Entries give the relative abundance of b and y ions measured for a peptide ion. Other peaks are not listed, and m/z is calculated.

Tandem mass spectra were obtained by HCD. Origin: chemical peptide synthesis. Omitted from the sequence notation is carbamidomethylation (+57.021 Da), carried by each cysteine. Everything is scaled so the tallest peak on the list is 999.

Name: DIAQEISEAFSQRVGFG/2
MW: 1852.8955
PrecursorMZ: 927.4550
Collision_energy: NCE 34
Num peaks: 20
223.1077 117 y2
229.1183 755 b2
280.1292 45 y3
300.1554 372 b3
379.1976 56 y4
428.2140 282 b4
535.2987 323 y5
557.2566 764 b5
663.3573 187 y6
670.3406 135 b6
750.3893 700 y7
757.3727 33 b7
886.4153 14 b8
897.4577 558 y8
957.4524 40 b9
968.4948 556 y9
1097.5375 291 y10
1184.5695 999 y11
1297.6536 308 y12
1426.6962 57 y13

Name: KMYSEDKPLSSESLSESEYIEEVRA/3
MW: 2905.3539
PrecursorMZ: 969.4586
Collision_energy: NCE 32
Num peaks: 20
246.1561 350 y2
260.1427 271 b2
345.2245 582 y3
423.2061 169 b3
474.2671 449 y4
490.2313 212 b8 2+
603.3097 999 y5
639.2807 185 b5
698.3267 209 b12 2+
716.3937 599 y6
741.8427 211 b13 2+
754.3076 486 b6
798.3847 255 b14 2+
879.4570 976 y7
882.4026 518 b7
906.4220 284 b16 2+
1008.4996 425 y8
1095.5317 956 y9
1224.5742 497 y10
1311.6063 567 y11

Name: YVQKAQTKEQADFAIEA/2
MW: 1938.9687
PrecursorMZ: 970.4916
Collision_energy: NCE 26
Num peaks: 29
219.0975 52 y2
263.1390 156 b2
332.1816 77 y3
391.1976 162 b3
519.2925 63 b4
550.2871 52 y5
590.3297 136 b5
638.3383 74 b11 2+
665.3141 40 y6
695.8517 198 b12 2+
718.3882 197 b6
769.3859 185 b13 2+
775.3965 42 y14 2+
804.9045 875 b14 2+
819.4359 123 b7
839.4258 120 y15 2+
861.4465 999 b15 2+
925.9678 619 b16 2+
947.5309 74 b8
1076.5735 94 b9
1121.5474 50 y10
1204.6321 102 b10
1222.5950 55 y11
1275.6692 85 b11
1350.6536 50 y12
1390.6962 90 b12
1421.6907 79 y13
1537.7645 34 b13
1608.8016 34 b14